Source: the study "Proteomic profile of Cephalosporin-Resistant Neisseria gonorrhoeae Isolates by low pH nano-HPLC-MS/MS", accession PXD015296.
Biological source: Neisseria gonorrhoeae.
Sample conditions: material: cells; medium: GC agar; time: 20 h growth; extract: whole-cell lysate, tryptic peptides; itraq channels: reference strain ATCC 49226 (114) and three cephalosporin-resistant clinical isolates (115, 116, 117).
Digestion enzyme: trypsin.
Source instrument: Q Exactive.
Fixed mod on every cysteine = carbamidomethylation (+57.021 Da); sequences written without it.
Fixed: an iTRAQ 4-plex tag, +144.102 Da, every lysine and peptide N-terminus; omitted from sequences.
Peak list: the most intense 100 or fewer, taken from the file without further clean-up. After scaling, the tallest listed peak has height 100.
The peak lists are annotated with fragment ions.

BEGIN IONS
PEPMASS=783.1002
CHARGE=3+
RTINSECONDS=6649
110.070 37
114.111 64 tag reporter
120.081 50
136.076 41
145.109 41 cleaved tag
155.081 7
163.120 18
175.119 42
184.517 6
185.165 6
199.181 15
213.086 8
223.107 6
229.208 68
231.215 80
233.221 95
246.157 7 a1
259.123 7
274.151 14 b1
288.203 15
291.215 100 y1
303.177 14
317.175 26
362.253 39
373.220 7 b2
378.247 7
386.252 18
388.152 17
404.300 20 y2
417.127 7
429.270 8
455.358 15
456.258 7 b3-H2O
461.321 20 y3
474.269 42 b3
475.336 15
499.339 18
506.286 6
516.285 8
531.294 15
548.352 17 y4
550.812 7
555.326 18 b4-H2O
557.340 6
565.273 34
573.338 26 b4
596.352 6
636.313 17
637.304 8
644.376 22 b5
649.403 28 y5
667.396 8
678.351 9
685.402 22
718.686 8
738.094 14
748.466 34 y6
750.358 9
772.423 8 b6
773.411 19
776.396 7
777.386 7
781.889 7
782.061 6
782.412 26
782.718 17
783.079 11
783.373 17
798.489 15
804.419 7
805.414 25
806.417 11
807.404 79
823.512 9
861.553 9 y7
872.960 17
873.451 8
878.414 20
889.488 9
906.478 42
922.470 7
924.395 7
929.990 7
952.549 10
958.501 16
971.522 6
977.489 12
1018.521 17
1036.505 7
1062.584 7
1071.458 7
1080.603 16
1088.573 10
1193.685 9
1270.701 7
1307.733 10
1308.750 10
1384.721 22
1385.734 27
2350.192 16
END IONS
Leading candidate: EVTVAQQQGTNWIVTSGLK (very strong)
Precursor mass error: +0.0 ppm
Explained intensity: 25%
Cleavages seen: 13 of 18
Residues the ladder does not order: Q7-W12